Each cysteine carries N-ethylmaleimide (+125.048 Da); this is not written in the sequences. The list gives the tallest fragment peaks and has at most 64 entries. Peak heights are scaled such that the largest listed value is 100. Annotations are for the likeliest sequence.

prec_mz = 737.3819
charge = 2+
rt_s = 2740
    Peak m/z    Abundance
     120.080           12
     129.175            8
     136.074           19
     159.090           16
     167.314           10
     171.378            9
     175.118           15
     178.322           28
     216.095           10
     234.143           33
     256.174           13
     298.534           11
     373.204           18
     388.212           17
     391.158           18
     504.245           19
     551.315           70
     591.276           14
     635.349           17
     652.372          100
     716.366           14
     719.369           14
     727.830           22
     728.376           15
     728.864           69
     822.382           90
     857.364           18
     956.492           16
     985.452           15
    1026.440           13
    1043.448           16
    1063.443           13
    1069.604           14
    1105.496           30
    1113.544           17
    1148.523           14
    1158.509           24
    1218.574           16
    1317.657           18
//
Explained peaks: 175.118 = y1, 822.382 = y6, 1105.496 = y9, 1218.574 = y10, 1317.657 = y11, 256.174 = b2, 652.372 = b6, 635.349 = b6-NH3, 728.376 = precursor-H2O 2+, 728.864 = precursor-NH3 2+, 136.074 = Y immonium, 159.090 = W immonium
Best candidate: RVIPADSPYNWR
P(correct): 90%
Monoisotopic mass: 1472.7524 Da
Mass error: -2.2 ppm
Intensity explained: 46%
Bond coverage: 5 of 11
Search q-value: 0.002
Stretches of unproven order: P4-D6, S7-W11

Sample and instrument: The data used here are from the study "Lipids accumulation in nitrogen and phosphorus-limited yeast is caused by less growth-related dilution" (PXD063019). Organisms in this study: Yarrowia lipolytica and Rhodotorula toruloides. Experimental condition: strain: IFO0880; material: cells; method: label-free data-dependent acquisition, Orbitrap Fusion Lumos. Digestion of the proteins employed trypsin. Fragmentation technique: HCD.